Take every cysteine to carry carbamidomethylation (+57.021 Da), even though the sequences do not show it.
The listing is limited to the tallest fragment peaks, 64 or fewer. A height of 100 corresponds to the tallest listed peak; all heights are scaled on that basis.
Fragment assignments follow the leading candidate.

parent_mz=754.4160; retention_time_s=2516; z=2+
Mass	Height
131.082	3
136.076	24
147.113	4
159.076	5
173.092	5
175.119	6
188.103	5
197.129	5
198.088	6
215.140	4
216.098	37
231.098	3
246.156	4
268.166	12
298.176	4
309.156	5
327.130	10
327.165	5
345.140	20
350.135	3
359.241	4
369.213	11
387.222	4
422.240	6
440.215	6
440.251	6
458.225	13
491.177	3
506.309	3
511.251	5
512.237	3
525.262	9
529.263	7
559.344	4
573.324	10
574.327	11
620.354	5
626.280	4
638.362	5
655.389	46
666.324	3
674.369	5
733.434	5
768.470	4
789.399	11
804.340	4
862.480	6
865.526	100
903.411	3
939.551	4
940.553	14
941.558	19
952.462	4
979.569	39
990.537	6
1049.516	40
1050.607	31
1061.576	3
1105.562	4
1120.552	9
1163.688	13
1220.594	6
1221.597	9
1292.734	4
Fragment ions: y1 (175.12), a2 (188.10), b2-H2O (198.09), b2 (216.10), int(TE) (231.10), b3-H2O (327.13), b3 (345.14), y3 (359.24), int(NPIP) (422.24), b4-H2O (440.22), b4 (458.23), b5-H2O (511.25), b5-NH3 (512.24), b5 (529.26), b6-NH3 (626.28), y6-NH3 (638.36), y6 (655.39), y7 (768.47), y8 (865.53), y9 (979.57), y10 (1050.61), y11 (1163.69), y12 (1292.73)
Proposed sequence: NTELANPIPQAALR
Match probability: 99%
Alternatives: n/a
Theoretical neutral mass: 1506.8154 Da
Error: +1.3 ppm
Matched intensity: 56%
Organism: Synechocystis sp.
Measured neutral mass: 1506.817 Da
Order not fixed by the main ion series: N1-T2, P9-A11, A12-L13

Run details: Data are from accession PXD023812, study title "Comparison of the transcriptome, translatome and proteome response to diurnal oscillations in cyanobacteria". Species sampled: Synechocystis sp. PCC 6803 substr. GT-I. Recorded for this sample: strain: PCC 6803 substrain GT-I; material: cells; medium: BG-11; setting: turbidostat photobioreactor, artificial day-night light regime, 7% CO2. Digested with trypsin. Instrument used: Q Exactive HF. Fragmentation used: HCD.